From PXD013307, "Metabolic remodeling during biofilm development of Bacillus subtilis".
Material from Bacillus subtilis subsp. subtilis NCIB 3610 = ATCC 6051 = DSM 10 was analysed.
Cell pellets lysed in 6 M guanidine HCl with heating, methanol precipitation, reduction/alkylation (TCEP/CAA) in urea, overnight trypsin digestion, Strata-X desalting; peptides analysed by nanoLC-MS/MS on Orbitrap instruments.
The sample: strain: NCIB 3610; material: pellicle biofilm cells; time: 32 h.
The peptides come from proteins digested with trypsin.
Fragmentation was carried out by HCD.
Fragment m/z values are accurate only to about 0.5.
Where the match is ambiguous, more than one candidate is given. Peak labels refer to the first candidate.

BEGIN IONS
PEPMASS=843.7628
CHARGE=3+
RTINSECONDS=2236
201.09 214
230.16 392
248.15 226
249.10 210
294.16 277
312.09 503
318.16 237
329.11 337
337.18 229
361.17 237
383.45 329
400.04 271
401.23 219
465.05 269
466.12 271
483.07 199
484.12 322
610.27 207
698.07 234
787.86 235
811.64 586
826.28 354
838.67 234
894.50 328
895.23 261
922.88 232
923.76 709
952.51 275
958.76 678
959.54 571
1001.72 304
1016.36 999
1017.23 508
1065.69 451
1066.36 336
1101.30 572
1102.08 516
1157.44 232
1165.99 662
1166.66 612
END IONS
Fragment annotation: 787.86 = y13++ | 894.50 = y15++ +IT | 922.88 = y16++ +G | 958.76 = y17++ +A | 1016.36 = y18++ +D | 1065.69 = y19++ +V | 1101.30 = y20++ +A | 1165.99 = y21++ +E | 329.11 = b3 +AQE | 400.04 = b4 +A | 312.09 = b3-NH3
Leading candidate: AQEAVDAGITC[Carbamidomethyl]LGENRDAELLRK - 90%
Chemical formula: C104H177N33O38S | Calculated monoisotopic mass: 2528.2653 Da | Intensity explained: 36% | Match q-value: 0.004 | From protein: Pyridoxal phosphate homeostasis protein (ylmE, O31727) | Position in protein: 42-64 | Organism: Bacillus subtilis | Stretches of unproven order: A1-Q2, I9-T10, C11-K23